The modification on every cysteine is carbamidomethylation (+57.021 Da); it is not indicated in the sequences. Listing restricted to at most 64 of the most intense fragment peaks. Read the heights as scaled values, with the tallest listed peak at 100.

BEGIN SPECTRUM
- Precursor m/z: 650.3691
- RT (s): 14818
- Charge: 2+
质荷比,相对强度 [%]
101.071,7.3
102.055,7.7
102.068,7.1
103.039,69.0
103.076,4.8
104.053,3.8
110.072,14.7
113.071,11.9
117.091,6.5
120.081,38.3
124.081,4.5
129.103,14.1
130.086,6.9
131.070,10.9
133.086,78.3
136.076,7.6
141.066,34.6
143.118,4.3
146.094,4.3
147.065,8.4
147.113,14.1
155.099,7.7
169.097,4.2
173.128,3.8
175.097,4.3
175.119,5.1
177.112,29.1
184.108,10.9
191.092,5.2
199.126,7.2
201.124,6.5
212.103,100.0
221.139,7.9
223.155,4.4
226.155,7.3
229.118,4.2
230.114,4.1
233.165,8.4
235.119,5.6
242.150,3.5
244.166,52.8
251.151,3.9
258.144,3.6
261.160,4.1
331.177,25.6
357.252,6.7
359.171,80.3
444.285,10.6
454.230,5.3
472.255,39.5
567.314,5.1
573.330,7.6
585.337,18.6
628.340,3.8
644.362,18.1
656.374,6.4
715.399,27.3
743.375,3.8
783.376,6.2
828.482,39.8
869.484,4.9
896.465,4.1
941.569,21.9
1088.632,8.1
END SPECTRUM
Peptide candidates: {"[Carbamyl]-PAFILAAESLPK": "99%"}
Mods: carbamylation on the N-terminus; Chemical formula: C61H98N14O17; Calculated monoisotopic mass: 1298.7234 Da; Error: +0.2 ppm; Share of listed intensity explained: 63%; Bonds covered: 11 of 11; Organism: Homo sapiens; Observed mass: 1298.724 Da; Residues whose order the peaks leave open: none
Fragment annotation: 147.113 is y1+; 244.166 is y2+; 357.252 is y3+; 444.285 is y4+; 573.330 is y5+; 644.362 is y6+; 715.399 is y7+; 828.482 is y8+; 941.569 is y9+; 1088.632 is y10+; 141.066 is b1+; 212.103 is b2+; 359.171 is b3+; 472.255 is b4+; 585.337 is b5+; 656.374 is b6+; 129.103 is y1-H2O+; 130.086 is y1-NH3+; 226.155 is y2-H2O+; 113.071 is a1+; 184.108 is a2+; 331.177 is a3+; 173.128 is internal SL-CO; 201.124 is internal SL; 233.165 is internal FI-CO; 261.160 is internal FI; 102.055 is E immonium; 120.081 is F immonium

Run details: Biological source: Homo sapiens. Conditions of this sample: material: high-grade serous ovarian tumour tissue; clinical group: high-grade serous ovarian cancer. Frag. method: HCD.